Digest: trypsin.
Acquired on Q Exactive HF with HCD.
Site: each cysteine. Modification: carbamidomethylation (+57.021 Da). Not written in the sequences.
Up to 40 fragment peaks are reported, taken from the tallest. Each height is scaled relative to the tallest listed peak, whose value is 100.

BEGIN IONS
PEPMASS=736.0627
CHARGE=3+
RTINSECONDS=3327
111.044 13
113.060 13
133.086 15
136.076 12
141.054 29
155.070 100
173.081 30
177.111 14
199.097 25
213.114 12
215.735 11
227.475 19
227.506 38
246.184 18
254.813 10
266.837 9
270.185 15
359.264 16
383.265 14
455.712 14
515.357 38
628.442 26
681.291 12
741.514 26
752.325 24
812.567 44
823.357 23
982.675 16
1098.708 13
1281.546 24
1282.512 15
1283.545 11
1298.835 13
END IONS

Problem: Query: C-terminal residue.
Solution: K = lysine.

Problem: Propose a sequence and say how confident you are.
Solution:
1. YPSFADAASQADGLALIGVLVK - 99%

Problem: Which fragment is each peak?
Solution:
246.18 → y2 +VK
359.26 → y3 +L
515.36 → y5 +GV
628.44 → y6 +I
741.51 → y7 +L
812.57 → y8 +A
982.68 → y10 +GL
681.29 → b6
752.33 → b7 +A
823.36 → b8 +A
1281.55 → b13
270.19 → int(IGV)
383.27 → int(LIGV)
136.08 → Imm-Y